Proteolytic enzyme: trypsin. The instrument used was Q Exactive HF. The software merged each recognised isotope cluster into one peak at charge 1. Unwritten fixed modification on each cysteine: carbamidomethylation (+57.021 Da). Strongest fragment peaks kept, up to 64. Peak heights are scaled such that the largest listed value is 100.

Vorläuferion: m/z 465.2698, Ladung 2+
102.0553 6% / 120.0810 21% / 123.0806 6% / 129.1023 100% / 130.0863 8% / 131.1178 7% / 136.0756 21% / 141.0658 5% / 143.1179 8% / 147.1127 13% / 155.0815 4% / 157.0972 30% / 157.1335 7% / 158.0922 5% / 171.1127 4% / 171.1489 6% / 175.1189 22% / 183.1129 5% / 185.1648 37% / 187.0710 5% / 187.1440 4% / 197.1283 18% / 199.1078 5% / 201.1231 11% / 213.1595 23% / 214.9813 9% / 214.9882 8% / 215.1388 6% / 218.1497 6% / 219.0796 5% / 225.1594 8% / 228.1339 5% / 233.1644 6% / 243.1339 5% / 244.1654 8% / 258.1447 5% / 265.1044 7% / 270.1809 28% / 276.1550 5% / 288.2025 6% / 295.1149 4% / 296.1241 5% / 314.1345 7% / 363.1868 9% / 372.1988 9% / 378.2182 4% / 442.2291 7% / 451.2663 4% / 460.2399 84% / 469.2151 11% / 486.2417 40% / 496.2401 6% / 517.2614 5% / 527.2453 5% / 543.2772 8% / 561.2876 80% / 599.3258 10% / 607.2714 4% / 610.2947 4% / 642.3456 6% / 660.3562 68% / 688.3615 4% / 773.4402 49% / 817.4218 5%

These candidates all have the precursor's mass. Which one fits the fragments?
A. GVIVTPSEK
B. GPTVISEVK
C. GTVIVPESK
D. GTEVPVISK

Best fit: A

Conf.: 99%
Interpreted peaks:
- 102.0553: Imm-E
- 129.1023: a2
- 130.0863: y1-NH3
- 147.1127: y1
- 157.0972: b2
- 171.1127: internal TP-CO
- 183.1129: internal VT-H2O
- 185.1648: internal VI-CO
- 199.1078: internal TP
- 201.1231: internal VT
- 213.1595: internal VI
- 258.1447: y2-H2O
- 270.1809: b3
- 276.1550: y2
- 296.1241: internal PSE-H2O
- 314.1345: internal PSE
- 363.1868: y3
- 378.2182: y7-H2O++
- 442.2291: y4-H2O
- 460.2399: y4
- 543.2772: y5-H2O
- 561.2876: y5
- 642.3456: y6-H2O
- 660.3562: y6
- 773.4402: y7